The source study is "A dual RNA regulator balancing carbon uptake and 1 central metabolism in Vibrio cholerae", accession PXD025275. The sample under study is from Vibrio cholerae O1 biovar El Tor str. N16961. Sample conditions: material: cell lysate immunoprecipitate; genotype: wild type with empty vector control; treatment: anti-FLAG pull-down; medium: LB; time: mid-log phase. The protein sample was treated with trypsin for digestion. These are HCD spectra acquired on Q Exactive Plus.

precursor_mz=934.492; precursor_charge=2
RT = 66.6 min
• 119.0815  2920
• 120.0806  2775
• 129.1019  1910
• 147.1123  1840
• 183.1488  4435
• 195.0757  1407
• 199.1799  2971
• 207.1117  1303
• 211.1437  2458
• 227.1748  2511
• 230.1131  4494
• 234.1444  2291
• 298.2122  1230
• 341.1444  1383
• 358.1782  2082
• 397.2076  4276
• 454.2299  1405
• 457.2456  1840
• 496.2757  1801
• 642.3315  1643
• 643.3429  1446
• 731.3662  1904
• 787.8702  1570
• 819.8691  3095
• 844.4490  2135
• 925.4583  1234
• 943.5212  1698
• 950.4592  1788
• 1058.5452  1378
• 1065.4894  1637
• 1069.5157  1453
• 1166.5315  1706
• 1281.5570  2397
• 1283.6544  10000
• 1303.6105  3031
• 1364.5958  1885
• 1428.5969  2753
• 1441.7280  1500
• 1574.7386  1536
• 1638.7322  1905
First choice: LIAEGTPQDVLNNEQVK - almost certain
Mods: none; Elemental formula: C80H134N22O29; Monoisotopic mass: 1866.9687 Da; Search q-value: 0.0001
Annotated peaks:
y1-H2O: 129.10
y1: 147.11
a2: 199.18
b2: 227.17
b3: 298.21
PQD internal: 341.14
y11++: 642.33
y6: 731.37
y7: 844.45
b9: 925.46
y8: 943.52
y9: 1058.55
y11: 1283.65
y13: 1441.73